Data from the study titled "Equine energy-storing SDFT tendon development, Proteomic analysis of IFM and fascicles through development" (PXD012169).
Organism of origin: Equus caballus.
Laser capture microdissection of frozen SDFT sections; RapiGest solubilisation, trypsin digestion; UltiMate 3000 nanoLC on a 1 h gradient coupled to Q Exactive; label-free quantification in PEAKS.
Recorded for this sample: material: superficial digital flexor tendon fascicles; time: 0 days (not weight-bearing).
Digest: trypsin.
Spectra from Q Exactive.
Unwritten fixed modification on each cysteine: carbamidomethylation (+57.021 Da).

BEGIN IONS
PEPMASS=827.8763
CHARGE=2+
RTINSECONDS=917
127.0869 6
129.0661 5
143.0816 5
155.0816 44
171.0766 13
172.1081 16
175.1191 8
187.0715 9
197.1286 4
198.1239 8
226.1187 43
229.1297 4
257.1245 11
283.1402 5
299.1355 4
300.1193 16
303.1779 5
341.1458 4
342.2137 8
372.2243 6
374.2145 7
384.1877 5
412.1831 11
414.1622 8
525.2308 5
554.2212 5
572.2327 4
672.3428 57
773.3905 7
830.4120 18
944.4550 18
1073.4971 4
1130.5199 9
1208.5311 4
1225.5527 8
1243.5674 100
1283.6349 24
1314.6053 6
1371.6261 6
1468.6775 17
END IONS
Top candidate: GEPGAP[Oxidation]GENGTP[Oxidation]GQAGAR (0.75); or none of these (0.25)
Observed mass: 1653.738 Da
Peaks accounted for: 175.1191 y1 +R, 303.1779 y3 +GA, 374.2145 y4 +A, 672.3428 y7 +P[Oxidation]GQ, 773.3905 y8 +T, 830.4120 y9 +G, 944.4550 y10 +N, 1073.4971 y11 +E, 1130.5199 y12 +G, 1243.5674 y13 +P[Oxidation], 1314.6053 y14 +A, 1371.6261 y15 +G, 1468.6775 y16 +P, 187.0715 b2 +GE, 341.1458 b4 +PG, 412.1831 b5 +A, 525.2308 b6 +P[Oxidation], 229.1297 y2-NH3, 1225.5527 y13-H2O, 384.1877 a5, 127.0869 internal PG-CO, 129.0661 internal GA, 143.0816 internal P[Oxidation]G-CO, 155.0816 internal PG, 171.0766 internal P[Oxidation]G, 226.1187 internal PGA, 257.1245 internal GQA, 299.1355 internal P[Oxidation]GQ, 300.1193 internal P[Oxidation]GE, 414.1622 internal P[Oxidation]GEN, 572.2327 internal P[Oxidation]GENGT